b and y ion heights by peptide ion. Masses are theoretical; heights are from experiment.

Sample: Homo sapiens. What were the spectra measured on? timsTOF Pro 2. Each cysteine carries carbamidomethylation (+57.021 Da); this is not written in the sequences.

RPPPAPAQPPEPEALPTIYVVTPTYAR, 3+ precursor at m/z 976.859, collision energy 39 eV
505.283 45 b10++
510.267 10 y4
519.304 28 b5
569.804 56 b11++
607.320 27 y5
682.852 60 b13++
687.394 28 b7
690.880 59 y12++
708.367 50 y6
718.370 40 b14++
774.912 37 b15++
807.436 83 y7
815.452 34 b8
873.962 32 b17++
895.988 32 y16++
906.504 34 y8
1012.036 100 b19++
1057.562 22 y19++
1061.570 64 b20++
1069.568 24 y9
1111.104 28 b21++
1138.600 19 b11
1161.628 8 b22++
1182.652 17 y10
1283.699 34 y11
1380.752 15 y12
1548.817 23 b15

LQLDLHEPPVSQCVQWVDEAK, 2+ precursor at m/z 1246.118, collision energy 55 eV
561.288 61 y5
720.404 57 b6
747.367 100 y6
849.446 32 b7
1142.620 54 b10
1642.789 97 y14

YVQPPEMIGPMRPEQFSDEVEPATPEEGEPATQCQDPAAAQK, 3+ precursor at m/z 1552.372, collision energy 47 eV
346.208 100 y3
391.198 59 b3
488.283 62 y5
585.336 93 y6
958.470 33 b8
963.929 60 y18++
988.452 35 y9
1098.497 40 y21++
1163.019 55 y22++
1217.558 31 y11
1230.564 27 b21++
1334.588 64 y25++
1385.648 35 y13
1399.686 22 b12

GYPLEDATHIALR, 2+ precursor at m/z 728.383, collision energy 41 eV
288.203 69 y2
431.229 47 b4
472.324 93 y4
609.383 90 y5
746.336 81 b7
781.468 49 y7
896.495 15 y8
984.442 34 b9
1025.537 57 y9
1138.621 26 y10
1235.674 100 y11

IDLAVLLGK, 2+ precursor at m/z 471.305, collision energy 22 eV
229.118 25 b2
317.218 23 y3
342.202 21 b3
413.239 18 b4
430.302 18 y4
512.308 26 b5
529.371 44 y5
600.408 54 y6
625.392 27 b6
713.492 100 y7
828.519 83 y8

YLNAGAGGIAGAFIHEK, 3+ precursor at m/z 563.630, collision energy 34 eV
276.155 23 y2
277.155 34 b2
372.706 56 y6++
401.216 63 y7++
413.214 33 y3
519.256 41 b5
526.298 47 y4
590.293 36 b6
673.367 23 y5
704.336 22 b8
707.367 62 b15++
744.404 39 y6
801.425 100 y7
872.462 66 y8
985.547 8 y9
1042.568 60 y10
1099.589 22 y11
1227.648 24 y13

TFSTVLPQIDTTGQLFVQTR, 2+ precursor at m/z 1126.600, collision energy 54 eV
404.225 100 y3
437.203 22 b4
503.294 39 y4
536.271 35 b5
649.356 53 b6
650.362 45 y5
763.446 41 y6
948.526 26 y8
1049.574 14 y9
1265.648 45 y11
1304.673 48 b12
1378.733 52 y12
1506.791 43 y13
1603.844 27 y14

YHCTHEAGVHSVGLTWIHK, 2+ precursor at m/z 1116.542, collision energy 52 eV
284.172 100 y2
301.130 74 b2
562.208 58 b4
583.335 56 y4
684.383 62 y5
699.267 77 b5
828.309 64 b6
854.488 96 y7
1055.436 35 b9
1333.738 42 y12
1378.596 17 b12
1670.876 56 y15

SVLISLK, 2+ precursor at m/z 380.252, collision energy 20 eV
260.197 41 y2
347.229 30 y3
460.313 11 y4
573.397 100 y5
672.465 12 y6

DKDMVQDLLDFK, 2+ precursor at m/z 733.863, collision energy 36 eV
294.181 59 y2
359.156 100 b3
409.208 50 y3
490.197 81 b4
522.292 81 y4
589.265 58 b5
635.376 74 y5
717.324 60 b6
750.403 65 y6
832.351 50 b7
878.462 75 y7
945.435 69 b8
977.530 91 y8
1058.519 49 b9
1108.571 73 y9
1173.546 51 b10
1223.598 79 y10

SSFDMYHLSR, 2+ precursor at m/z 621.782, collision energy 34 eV
262.151 29 y2
375.235 27 y3
437.167 48 b4
512.294 57 y4
568.207 9 b5
675.357 100 y5
731.271 30 b6
806.398 25 y6
868.329 31 b7
921.425 46 y7
1068.493 16 y8

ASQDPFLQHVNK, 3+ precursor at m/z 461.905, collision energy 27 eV
491.777 98 y8++
497.283 43 y4
549.291 60 y9++
625.342 100 y5
738.426 57 y6

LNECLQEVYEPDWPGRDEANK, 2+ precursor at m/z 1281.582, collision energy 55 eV
630.292 22 b5
886.438 54 y8
887.393 10 b7
986.461 50 b8
1072.517 100 y9
1278.567 24 b10
1284.597 10 y11